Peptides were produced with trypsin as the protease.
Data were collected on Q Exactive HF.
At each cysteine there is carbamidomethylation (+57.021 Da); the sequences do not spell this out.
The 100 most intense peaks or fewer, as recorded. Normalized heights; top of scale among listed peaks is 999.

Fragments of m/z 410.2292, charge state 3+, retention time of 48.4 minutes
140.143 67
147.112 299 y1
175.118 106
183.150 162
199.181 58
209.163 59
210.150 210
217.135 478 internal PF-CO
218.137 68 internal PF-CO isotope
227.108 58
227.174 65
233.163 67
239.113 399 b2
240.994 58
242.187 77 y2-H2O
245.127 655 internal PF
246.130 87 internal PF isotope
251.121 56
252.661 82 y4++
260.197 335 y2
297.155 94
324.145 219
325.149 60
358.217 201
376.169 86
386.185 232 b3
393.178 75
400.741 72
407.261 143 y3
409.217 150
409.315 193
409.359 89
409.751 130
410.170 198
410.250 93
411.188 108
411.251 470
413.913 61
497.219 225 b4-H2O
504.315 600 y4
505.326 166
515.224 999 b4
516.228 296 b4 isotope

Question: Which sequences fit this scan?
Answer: HTFEPLPFLK - 0.99

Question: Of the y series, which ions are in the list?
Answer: y1, y2, y3 and y4.